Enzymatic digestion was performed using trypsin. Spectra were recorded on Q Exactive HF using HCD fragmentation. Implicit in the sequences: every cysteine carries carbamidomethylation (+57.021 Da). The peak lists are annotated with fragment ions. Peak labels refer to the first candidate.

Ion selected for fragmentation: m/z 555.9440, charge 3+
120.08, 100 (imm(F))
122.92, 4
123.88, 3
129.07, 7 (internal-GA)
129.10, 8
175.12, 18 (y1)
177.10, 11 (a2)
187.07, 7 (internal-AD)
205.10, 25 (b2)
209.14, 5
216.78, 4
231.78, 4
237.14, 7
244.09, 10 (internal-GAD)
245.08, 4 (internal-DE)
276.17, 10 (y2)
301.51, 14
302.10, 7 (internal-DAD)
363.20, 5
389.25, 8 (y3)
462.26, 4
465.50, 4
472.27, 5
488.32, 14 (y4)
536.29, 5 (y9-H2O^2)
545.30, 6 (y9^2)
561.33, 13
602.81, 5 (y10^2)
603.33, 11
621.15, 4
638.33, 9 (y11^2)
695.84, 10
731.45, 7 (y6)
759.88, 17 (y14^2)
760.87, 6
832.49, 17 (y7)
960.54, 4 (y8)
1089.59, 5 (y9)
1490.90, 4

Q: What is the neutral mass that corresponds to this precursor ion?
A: The value is 1664.810 Da, the product of (m/z − 1.00728) and 3.

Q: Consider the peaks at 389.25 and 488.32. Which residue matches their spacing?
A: The gap comes to 99.07. The residue that fits is valine (V), residue mass 99.07.

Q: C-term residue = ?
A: Arginine, symbol R.

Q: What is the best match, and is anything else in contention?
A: FGADADEQTKDVLTR
Chance of being right: 0.99
Also possible: nothing close

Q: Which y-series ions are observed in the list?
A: y1, y2, y3, y4, y6, y7, y8, y9, y10, y11 and y14.

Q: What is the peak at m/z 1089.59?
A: What appears at m/z 1089.59 is y9, namely the last 9 residues (EQTKDVLTR), charge 1+.